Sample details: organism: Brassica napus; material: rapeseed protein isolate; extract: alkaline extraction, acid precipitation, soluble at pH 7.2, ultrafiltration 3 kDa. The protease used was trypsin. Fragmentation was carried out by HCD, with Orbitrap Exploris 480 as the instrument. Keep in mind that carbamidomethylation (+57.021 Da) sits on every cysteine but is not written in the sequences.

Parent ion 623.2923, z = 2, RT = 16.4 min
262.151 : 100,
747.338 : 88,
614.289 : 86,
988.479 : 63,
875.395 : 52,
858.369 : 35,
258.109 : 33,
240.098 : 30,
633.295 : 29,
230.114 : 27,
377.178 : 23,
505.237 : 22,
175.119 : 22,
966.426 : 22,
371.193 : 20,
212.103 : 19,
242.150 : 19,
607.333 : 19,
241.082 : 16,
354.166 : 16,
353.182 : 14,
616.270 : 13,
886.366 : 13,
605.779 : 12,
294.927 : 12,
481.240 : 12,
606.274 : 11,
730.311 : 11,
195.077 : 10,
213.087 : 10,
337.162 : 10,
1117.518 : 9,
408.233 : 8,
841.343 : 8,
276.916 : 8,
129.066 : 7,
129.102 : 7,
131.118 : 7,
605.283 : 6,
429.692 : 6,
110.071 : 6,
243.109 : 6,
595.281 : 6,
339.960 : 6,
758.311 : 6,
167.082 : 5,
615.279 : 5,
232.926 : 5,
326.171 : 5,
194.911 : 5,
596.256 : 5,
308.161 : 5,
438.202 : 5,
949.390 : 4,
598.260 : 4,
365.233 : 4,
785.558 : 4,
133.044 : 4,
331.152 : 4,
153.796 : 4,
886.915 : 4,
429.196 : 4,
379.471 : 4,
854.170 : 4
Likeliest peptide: QELQNQQDSR (confidence 99%)
Modifications: none; Formula: C48H80N18O21; Monoisotopic mass: 1244.5745 Da; Mass error: -3.6 ppm; Backbone bonds with an ion: 9 of 9; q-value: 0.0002; Termini: one end was not made by the enzyme; Residues the ladder does not order: none
Labelled peaks: 262.151 y_2 | 747.338 y_6 | 614.289 prec-H2O 2+ | 988.479 y_8 | 875.395 y_7 | 858.369 y_7-NH3 | 258.109 b_2 | 240.098 b_2-H2O | 633.295 y_5 | 230.114 a_2 | 377.178 y_3 | 505.237 y_4 | 175.119 y_1 | 966.426 b_8-H2O | 371.193 b_3 | 242.150 internal LQ | 241.082 b_2-NH3 | 354.166 b_3-NH3 | 353.182 b_3-H2O | 616.270 y_5-NH3 | 481.240 b_4-H2O | 730.311 y_6-NH3 | 1117.518 y_9 | 429.692 y_7-NH3 2+ | 243.109 internal QN | 595.281 b_5-H2O | 615.279 y_5-H2O | 438.202 y_7 2+ | 429.196 y_7-H2O 2+